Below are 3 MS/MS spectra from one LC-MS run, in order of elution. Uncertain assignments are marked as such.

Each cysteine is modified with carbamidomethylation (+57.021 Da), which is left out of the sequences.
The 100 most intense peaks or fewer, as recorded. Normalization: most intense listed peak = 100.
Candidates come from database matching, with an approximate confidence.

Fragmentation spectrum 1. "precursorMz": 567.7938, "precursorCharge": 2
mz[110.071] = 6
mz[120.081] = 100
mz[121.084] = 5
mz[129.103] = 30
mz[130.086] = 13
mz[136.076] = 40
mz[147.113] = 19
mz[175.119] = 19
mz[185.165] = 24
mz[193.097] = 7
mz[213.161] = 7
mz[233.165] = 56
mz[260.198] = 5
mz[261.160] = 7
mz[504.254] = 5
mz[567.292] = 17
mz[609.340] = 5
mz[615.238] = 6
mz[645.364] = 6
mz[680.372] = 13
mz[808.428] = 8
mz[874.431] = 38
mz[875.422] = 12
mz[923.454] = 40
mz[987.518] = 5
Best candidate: FLNDQQELK [95%]
Error: +1.2 ppm
Bond coverage: 5 of 8
Source protein: SNF4 (SNF4, Q9M727)
Protein's organism: Solanum lycopersicum
Order not shown by the fragments: N3-D4, Q5-E7
Peak labels: 120.081 -> imm. F; 121.084 -> imm. F M+1; 129.103 -> y1-H2O; 130.086 -> y1-NH3; 147.113 -> y1; 233.165 -> a2; 260.198 -> y2; 261.160 -> b2; 645.364 -> y5; 874.431 -> y7; 987.518 -> y8

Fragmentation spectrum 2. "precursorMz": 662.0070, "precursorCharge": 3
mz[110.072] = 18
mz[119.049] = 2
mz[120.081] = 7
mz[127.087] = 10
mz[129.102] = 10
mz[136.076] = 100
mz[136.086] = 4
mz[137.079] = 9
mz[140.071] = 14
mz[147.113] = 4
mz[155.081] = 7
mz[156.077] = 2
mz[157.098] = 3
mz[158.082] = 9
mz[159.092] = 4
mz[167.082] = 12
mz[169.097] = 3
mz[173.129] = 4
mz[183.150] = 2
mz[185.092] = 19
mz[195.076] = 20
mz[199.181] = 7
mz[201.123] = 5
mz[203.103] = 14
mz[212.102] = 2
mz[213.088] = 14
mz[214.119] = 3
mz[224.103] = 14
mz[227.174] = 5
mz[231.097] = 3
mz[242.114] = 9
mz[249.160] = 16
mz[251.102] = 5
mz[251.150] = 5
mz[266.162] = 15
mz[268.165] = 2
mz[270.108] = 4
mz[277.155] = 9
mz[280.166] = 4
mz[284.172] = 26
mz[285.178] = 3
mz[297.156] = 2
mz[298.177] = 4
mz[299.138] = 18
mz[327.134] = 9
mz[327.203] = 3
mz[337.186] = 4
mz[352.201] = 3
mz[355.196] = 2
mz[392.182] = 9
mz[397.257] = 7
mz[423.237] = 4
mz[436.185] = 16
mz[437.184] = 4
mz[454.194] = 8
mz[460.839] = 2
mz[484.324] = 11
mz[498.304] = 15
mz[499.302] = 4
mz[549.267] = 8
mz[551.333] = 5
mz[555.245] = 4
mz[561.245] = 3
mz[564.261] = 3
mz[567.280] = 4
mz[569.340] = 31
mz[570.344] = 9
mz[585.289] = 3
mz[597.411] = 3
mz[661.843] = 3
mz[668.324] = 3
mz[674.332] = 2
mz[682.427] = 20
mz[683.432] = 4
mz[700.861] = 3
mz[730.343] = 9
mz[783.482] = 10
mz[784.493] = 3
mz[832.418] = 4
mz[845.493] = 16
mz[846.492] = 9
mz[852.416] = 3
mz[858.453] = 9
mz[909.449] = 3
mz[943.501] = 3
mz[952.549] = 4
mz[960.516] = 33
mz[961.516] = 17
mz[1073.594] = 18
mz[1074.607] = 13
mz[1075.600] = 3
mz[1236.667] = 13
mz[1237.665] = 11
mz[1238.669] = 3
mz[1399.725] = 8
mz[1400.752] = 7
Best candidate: unidentified

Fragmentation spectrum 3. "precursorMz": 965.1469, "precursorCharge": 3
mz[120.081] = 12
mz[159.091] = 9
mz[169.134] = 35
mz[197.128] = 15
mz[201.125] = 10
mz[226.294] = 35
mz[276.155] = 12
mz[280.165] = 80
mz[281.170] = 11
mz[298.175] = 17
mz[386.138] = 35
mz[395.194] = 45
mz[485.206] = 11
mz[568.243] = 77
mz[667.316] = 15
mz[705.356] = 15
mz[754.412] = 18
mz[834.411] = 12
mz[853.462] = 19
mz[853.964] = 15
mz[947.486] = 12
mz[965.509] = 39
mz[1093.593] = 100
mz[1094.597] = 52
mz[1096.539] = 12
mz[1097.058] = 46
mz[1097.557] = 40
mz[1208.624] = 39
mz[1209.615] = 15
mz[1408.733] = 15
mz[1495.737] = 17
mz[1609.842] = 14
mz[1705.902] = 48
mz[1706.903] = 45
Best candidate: not identified

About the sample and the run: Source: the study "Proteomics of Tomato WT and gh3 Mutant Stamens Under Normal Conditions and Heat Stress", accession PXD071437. In terms of species, the sample is from Solanum lycopersicum. The sample was digested using trypsin. MS used: Q Exactive.